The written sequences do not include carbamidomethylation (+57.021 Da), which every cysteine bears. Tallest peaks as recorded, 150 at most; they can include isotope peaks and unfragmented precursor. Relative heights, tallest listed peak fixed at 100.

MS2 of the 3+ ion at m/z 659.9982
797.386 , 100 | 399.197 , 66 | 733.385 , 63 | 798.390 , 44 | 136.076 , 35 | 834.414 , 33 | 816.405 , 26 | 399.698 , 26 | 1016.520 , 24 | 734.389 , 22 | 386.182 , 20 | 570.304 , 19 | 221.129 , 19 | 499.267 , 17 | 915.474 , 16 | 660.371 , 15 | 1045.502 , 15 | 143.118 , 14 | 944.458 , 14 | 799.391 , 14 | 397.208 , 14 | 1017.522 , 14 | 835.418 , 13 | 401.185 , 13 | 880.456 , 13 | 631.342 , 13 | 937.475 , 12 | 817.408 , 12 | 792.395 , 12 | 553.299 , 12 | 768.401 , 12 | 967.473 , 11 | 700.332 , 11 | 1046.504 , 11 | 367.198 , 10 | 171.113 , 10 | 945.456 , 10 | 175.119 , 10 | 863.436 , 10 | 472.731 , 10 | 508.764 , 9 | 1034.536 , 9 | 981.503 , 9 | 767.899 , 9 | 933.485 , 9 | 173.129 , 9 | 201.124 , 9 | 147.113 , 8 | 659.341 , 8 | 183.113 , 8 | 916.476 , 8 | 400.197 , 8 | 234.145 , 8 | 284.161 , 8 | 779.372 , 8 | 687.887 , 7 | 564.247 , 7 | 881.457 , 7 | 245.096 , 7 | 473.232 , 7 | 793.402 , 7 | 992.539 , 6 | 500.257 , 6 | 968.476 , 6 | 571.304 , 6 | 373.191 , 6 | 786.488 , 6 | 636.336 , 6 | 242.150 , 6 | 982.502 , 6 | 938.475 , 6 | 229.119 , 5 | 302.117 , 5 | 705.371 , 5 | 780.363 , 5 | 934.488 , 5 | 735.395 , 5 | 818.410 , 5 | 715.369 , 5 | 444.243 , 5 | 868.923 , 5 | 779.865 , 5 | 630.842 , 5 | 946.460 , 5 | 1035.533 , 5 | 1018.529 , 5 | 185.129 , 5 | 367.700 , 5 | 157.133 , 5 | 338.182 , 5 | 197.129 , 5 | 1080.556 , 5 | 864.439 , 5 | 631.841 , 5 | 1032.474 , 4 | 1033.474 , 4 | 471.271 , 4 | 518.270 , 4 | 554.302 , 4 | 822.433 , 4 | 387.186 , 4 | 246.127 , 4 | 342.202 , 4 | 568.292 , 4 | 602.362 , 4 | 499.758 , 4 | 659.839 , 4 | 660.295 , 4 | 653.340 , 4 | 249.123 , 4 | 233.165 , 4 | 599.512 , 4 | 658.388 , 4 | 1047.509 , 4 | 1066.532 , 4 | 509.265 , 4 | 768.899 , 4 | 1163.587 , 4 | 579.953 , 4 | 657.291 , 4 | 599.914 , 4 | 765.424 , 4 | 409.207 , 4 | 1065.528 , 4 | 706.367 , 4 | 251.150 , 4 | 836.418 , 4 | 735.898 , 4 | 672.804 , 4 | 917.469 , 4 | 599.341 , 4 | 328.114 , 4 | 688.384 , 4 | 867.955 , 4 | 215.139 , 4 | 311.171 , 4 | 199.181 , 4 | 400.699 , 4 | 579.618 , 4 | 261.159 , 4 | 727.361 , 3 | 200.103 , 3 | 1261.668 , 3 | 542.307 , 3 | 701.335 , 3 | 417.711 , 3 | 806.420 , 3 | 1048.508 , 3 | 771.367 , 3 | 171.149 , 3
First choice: FTHIAYTVTFPM[Oxidation]GVYSK
Certainty: 99%
Also possible: n/a
Modified residues: oxidation on M12
Formula: C94H136N20O25S
Error: +1.1 ppm
Bond coverage: 13 of 16
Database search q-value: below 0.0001
Taxon: Cupriavidus necator
Observed mass: 1976.973 Da
Residues whose order the peaks leave open: F1-T2, Y6-T7, G13-V14
Fragment assignments:
147.11  y_1
234.15  y_2
397.21  y_3
553.30  y_5
700.33  y_6
797.39  y_7
399.20  y_7++
944.46  y_8
472.73  y_8++
1045.50  y_9
249.12  b_2
386.18  b_3
499.27  b_4
570.30  b_5
834.41  b_7
417.71  b_7++
933.49  b_8
1034.54  b_9
636.34  y_6-CH4SO
733.39  y_7-CH4SO
779.37  y_7-H2O
780.36  y_7-NH3
367.20  y_7-CH4SO++
880.46  y_8-CH4SO
981.50  y_9-CH4SO
816.41  b_7-H2O
915.47  b_8-H2O
1016.52  b_9-H2O
508.76  b_9-H2O++
1163.59  b_10-H2O
221.13  a_2
471.27  a_4
542.31  a_5
806.42  a_7
157.13  int. IA-CO
173.13  int. TV-CO
183.11  int. TV-H2O
185.13  int. IA
201.12  int. TV
245.10  int. PM[Oxidation]
251.15  int. HI
302.12  int. PM[Oxidation]G
401.19  int. PM[Oxidation]GV
564.25  int. PM[Oxidation]GVY
136.08  imm Y
367.70  y_7-CH4SO++ M+1
387.19  b_3 M+1
399.70  y_7++ M+1
400.20  y_7++ M+2
400.70  y_7++ M+3
473.23  y_8++ M+1
509.27  b_9-H2O++ M+1
554.30  y_5 M+1
571.30  b_5 M+1
701.34  y_6 M+1
734.39  y_7-CH4SO M+1
735.40  y_7-CH4SO M+2
798.39  y_7 M+1
799.39  y_7 M+2
817.41  b_7-H2O M+1
818.41  b_7-H2O M+2
835.42  b_7 M+1
836.42  b_7 M+2
881.46  y_8-CH4SO M+1
916.48  b_8-H2O M+1
934.49  b_8 M+1
945.46  y_8 M+1
946.46  y_8 M+2
982.50  y_9-CH4SO M+1
1017.52  b_9-H2O M+1
1018.53  b_9-H2O M+2
1035.53  b_9 M+1
1046.50  y_9 M+1
1047.51  y_9 M+2
1048.51  y_9 M+3

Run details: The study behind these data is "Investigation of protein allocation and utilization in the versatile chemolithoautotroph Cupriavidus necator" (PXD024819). The material is from Cupriavidus necator H16. Experimental condition: strain: H16 (DSM 428); genome: GCA_000009285.2; material: whole cells; setting: chemostat steady state; medium: minimal medium, ammonium limitation (fructose carbon source); dilution rate: 0.20 per hour. The digest was prepared with trypsin. Setup: Q Exactive HF, HCD.